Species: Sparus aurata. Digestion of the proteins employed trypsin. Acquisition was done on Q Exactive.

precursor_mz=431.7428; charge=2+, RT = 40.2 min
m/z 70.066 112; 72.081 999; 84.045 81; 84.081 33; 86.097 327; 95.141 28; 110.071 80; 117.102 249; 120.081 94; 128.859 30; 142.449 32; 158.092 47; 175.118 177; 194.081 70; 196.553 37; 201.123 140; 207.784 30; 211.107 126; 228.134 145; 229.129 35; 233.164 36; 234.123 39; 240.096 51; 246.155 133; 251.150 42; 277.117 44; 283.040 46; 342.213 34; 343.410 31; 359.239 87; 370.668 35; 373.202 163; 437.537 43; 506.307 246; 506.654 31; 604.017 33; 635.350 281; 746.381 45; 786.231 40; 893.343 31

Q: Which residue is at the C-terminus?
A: Arginine (R)

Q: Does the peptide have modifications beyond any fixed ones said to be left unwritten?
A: No.

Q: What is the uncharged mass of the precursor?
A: The m/z less the proton mass (1.00728), all multiplied by 2, is 861.471 Da.

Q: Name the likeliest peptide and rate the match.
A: VQEFLAR (99%)

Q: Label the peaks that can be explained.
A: imm(V) = 72.081 | imm(E-H2O) = 84.045 | imm(L/I) = 86.097 | imm(F) = 120.081 | y1-NH3+ = 158.092 | y1+ = 175.118 | b2-NH3+ = 211.107 | b2+ = 228.134 | y2-NH3+ = 229.129 | y2+ = 246.155 | EF internal = 277.117 | y3-NH3+ = 342.213 | y3+ = 359.239 | y6-H2O++ = 373.202 | y4+ = 506.307 | y5+ = 635.350 | y6-NH3+ = 746.381

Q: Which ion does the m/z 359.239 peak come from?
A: The signal at m/z 359.239 corresponds to y3+, namely the last 3 residues (LAR), charge 1+.

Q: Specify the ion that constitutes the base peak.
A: m/z 72.081, ion imm(V), the immonium ion of valine.